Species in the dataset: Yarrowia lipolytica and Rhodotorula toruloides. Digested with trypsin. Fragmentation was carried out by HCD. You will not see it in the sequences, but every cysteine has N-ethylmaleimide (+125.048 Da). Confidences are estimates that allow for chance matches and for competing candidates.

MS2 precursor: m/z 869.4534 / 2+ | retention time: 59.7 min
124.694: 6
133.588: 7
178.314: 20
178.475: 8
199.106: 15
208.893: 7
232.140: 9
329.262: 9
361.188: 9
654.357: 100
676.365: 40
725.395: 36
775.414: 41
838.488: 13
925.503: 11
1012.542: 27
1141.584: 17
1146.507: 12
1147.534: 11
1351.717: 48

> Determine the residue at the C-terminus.
R, arginine.

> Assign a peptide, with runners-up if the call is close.
STPTPLESSLAPPVEGR
Reliability: high
Next best: none found

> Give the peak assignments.
199.106 internal-TP, 232.140 y2, 361.188 y3, 654.357 y6, 676.365 y13++, 725.395 y7, 775.414 y15++, 838.488 y8, 925.503 y9, 1012.542 y10, 1141.584 y11, 1351.717 y13

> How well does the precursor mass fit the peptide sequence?
The deviation from the calculated m/z of 869.4545 is -1.3 ppm.

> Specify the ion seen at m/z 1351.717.
It is y13 at m/z 1351.717: the last 13 residues (PLESSLAPPVEGR), charge 1+.

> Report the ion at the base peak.
The ion observed at m/z 654.357 is y6. It represents the last 6 residues (PPVEGR), charge 1+.

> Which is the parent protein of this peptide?
BY PROTMAP: gi|472587995|gb|EMS25491.1| mitochondrial ribosomal small-subunit protein Mrp51 [Rhodosporidium toruloides NP11] gi|647401502|emb|CDR47792.1| RHTO0S15e01926g1_1 [Rhodosporidium toruloides] (FGENESH: predicted gene_7.453, A0A0K3CHU2, Rhodotorula toruloides), residues 318 to 334 (not unique: other genes encoding it, 2).